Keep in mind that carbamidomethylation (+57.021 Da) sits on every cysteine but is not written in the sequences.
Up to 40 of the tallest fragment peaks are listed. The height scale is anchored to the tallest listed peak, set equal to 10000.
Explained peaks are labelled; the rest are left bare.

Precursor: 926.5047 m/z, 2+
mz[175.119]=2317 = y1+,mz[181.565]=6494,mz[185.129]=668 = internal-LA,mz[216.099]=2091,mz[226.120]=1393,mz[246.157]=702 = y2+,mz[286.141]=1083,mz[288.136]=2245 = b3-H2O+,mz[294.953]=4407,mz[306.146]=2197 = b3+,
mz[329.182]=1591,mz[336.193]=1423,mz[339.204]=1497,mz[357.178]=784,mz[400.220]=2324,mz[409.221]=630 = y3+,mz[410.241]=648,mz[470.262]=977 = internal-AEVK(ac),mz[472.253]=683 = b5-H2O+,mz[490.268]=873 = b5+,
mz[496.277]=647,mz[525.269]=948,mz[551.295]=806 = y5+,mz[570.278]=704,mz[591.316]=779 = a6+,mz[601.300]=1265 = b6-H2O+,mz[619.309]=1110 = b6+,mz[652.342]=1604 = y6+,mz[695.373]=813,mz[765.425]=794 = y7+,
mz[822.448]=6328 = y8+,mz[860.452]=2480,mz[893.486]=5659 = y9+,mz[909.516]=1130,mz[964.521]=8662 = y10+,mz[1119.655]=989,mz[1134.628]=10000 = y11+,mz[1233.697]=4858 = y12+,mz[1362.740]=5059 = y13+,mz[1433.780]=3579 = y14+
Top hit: GFTLAEVK(ac)AAGLTAAYAR (99%)
Mods: acetylation on K8
Molecular formula: C84H134N22O25
Explained intensity: 66%
Bond coverage: 14 of 17

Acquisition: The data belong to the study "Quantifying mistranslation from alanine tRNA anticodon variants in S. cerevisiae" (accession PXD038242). Species sampled: Saccharomyces cerevisiae. Sample details: material: cells; medium: medium lacking leucine and uracil. Digest: trypsin. The peptide ions were fragmented by HCD; the mass spectrometer was Orbitrap Eclipse.